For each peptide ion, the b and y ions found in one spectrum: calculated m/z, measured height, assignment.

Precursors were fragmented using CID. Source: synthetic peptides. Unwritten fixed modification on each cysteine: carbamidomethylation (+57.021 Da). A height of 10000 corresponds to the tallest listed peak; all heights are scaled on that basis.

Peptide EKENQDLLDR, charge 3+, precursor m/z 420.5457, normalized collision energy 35
```
    x 175.119, rel 257, id y1
    x 202.119, rel 551, id y3++
    x 251.119, rel 13, id b4++
    x 258.661, rel 831, id y4++
    x 290.146, rel 2930, id y2
    x 315.148, rel 226, id b5++
    x 316.174, rel 400, id y5++
    x 372.662, rel 397, id b6++
    x 380.203, rel 264, id y6++
    x 387.187, rel 30, id b3
    x 403.230, rel 10000, id y3
    x 429.204, rel 214, id b7++
    x 437.225, rel 42, id y7++
    x 485.746, rel 147, id b8++
    x 501.230, rel 211, id b4
    x 516.314, rel 2927, id y4
    x 543.259, rel 101, id b9++
    x 565.794, rel 50, id y9++
    x 629.289, rel 72, id b5
    x 631.341, rel 1385, id y5
    x 744.316, rel 143, id b6
    x 857.400, rel 21, id b7
    x 873.442, rel 4, id y7
```

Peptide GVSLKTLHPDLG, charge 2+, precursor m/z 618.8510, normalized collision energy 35
```
    x 189.123, rel 139, id y2
    x 244.129, rel 372, id b3
    x 304.150, rel 95, id y3
    x 326.177, rel 1377, id y6++
    x 350.224, rel 63, id b7++
    x 357.213, rel 244, id b4
    x 401.203, rel 6094, id y4
    x 418.753, rel 670, id b8++
    x 440.748, rel 184, id y8++
    x 467.279, rel 169, id b9++
    x 485.308, rel 254, id b5
    x 497.290, rel 364, id y9++
    x 524.793, rel 8589, id b10++
    x 538.262, rel 1464, id y5
    x 540.806, rel 2673, id y10++
    x 581.335, rel 4734, id b11++
    x 586.356, rel 365, id b6
    x 590.340, rel 273, id y11++
    x 651.346, rel 259, id y6
    x 699.440, rel 1353, id b7
    x 752.394, rel 1851, id y7
    x 836.499, rel 10000, id b8
    x 880.489, rel 1606, id y8
    x 933.552, rel 49, id b9
    x 993.573, rel 263, id y9
    x 1048.579, rel 79, id b10
    x 1080.605, rel 540, id y10
    x 1161.663, rel 4, id b11
```

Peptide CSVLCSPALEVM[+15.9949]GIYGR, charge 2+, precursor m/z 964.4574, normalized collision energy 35
```
    x 347.138, rel 1414, id b3
    x 395.204, rel 2493, id y3
    x 460.222, rel 1022, id b4
    x 508.288, rel 317, id y4
    x 527.273, rel 86, id y9++
    x 565.309, rel 2084, id y5
    x 611.318, rel 375, id y11++
    x 620.253, rel 948, id b5
    x 707.285, rel 1016, id b6
    x 712.345, rel 2837, id y6
    x 734.850, rel 536, id y13++
    x 791.392, rel 1597, id y14++
    x 804.338, rel 310, id b7
    x 811.413, rel 3389, id y7
    x 875.375, rel 1404, id b8
    x 884.442, rel 546, id y16++
    x 940.456, rel 4236, id y8
    x 988.459, rel 1041, id b9
    x 1053.540, rel 1847, id y9
    x 1117.502, rel 1191, id b10
    x 1124.577, rel 633, id y10
    x 1216.570, rel 1202, id b11
    x 1221.630, rel 10000, id y11
    x 1308.662, rel 8125, id y12
    x 1363.605, rel 1265, id b12
    x 1420.627, rel 163, id b13
    x 1468.692, rel 4390, id y13
    x 1533.711, rel 2615, id b14
    x 1581.776, rel 1530, id y14
    x 1680.845, rel 144, id y15
    x 1696.774, rel 1056, id b15
    x 1753.796, rel 933, id b16
```

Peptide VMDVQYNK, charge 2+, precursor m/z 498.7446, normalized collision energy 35
```
    x 147.113, rel 58, id y1
    x 231.116, rel 1598, id b2
    x 261.156, rel 210, id y2
    x 326.177, rel 24, id y5++
    x 346.143, rel 858, id b3
    x 383.690, rel 74, id y6++
    x 424.219, rel 748, id y3
    x 445.212, rel 522, id b4
    x 449.210, rel 406, id y7++
    x 552.278, rel 1110, id y4
    x 573.270, rel 696, id b5
    x 651.346, rel 945, id y5
    x 736.333, rel 355, id b6
    x 766.373, rel 10000, id y6
    x 850.376, rel 331, id b7
    x 897.413, rel 819, id y7
```

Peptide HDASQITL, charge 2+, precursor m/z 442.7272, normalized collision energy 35
```
    x 132.102, rel 415, id y1
    x 206.085, rel 10, id b4++
    x 233.150, rel 3330, id y2
    x 253.093, rel 3, id b2
    x 270.114, rel 9, id b5++
    x 324.130, rel 28, id b3
    x 326.656, rel 289, id b6++
    x 346.234, rel 290, id y3
    x 377.180, rel 10000, id b7++
    x 411.162, rel 200, id b4
    x 474.292, rel 58, id y4
    x 539.221, rel 551, id b5
    x 561.324, rel 11, id y5
    x 632.361, rel 14, id y6
    x 652.305, rel 5449, id b6
    x 753.353, rel 2756, id b7
```

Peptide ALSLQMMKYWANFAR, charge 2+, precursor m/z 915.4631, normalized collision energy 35
```
    x 272.160, rel 194, id b3
    x 385.245, rel 461, id b4
    x 393.224, rel 457, id y3
    x 452.243, rel 33, id b8++
    x 464.227, rel 31, id y7++
    x 507.267, rel 1514, id y4
    x 513.303, rel 987, id b5
    x 528.275, rel 287, id y8++
    x 578.305, rel 3306, id y5
    x 593.795, rel 109, id y9++
    x 644.344, rel 2102, id b6
    x 659.315, rel 134, id y10++
    x 662.333, rel 510, id b11++
    x 719.354, rel 71, id b12++
    x 723.344, rel 884, id y11++
    x 764.384, rel 6855, id y6
    x 775.384, rel 912, id b7
    x 779.887, rel 1970, id y12++
    x 823.403, rel 5205, id y13++
    x 903.479, rel 439, id b8
    x 927.447, rel 10000, id y7
    x 1055.542, rel 5806, id y8
    x 1066.542, rel 2734, id b9
    x 1186.583, rel 5361, id y9
    x 1252.622, rel 1121, id b10
    x 1317.623, rel 4790, id y10
    x 1323.659, rel 441, id b11
    x 1437.702, rel 283, id b12
    x 1445.682, rel 2094, id y11
    x 1558.766, rel 167, id y12
    x 1584.770, rel 155, id b13
    x 1645.798, rel 285, id y13
    x 1655.807, rel 291, id b14
```